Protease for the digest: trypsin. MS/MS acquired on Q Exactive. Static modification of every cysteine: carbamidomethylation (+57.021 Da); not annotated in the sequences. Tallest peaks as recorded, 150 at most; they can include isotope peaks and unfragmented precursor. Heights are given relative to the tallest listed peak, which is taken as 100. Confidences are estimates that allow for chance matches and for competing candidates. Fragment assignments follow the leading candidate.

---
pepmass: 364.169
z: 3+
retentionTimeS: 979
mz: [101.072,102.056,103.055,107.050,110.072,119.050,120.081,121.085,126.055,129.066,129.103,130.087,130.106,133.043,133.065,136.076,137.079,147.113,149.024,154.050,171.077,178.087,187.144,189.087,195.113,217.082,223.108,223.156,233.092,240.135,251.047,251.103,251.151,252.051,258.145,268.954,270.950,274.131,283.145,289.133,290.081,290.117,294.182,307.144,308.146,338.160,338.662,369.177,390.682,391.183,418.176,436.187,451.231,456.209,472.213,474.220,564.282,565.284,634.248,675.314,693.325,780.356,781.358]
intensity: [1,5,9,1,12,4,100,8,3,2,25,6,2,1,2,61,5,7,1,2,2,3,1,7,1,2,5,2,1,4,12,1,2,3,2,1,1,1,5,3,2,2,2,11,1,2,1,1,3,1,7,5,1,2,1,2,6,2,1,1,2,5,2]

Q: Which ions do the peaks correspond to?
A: {"102.06": "imm E", "120.08": "imm F", "121.09": "imm F iso1", "129.10": "y1-18", "130.09": "y1-17", "130.11": "y1-18 iso1", "133.04": "imm C(cam)", "136.08": "imm Y", "137.08": "imm Y iso1", "147.11": "y1", "189.09": "internal SE-28", "217.08": "internal SE", "223.11": "internal YS-28", "233.09": "internal YS-18", "240.14": "internal EK-18", "251.10": "internal YS", "258.15": "internal EK", "274.13": "y4-17^2", "283.15": "a2", "289.13": "y2-18", "290.08": "internal EC", "290.12": "y2-17", "307.14": "y2", "308.15": "y2 iso1", "338.16": "y5-18^2", "338.66": "y5-18^2 iso1", "390.68": "y6^2", "391.18": "y6^2 iso1", "418.18": "y3-18", "436.19": "y3", "472.21": "y7^2", "474.22": "internal SEKE", "564.28": "y4", "565.28": "y4 iso1", "675.31": "y5-18", "693.33": "y5", "780.36": "y6", "781.36": "y6 iso1"}

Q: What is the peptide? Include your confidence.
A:
1. FYSEKECK: almost certain, 99%

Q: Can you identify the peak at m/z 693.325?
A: Assignment for m/z 693.325: y5, i.e. the last 5 residues (EKECK), charge 1+.

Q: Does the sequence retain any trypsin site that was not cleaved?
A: The chain stayed uncut after K5, which makes 1.

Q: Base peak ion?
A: The peak at m/z 120.081 is the ion imm F, which here means the immonium ion of phenylalanine.

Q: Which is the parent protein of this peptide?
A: Protein AMBP (AMBP, A0A5F5PEG5), residues 327 to 334.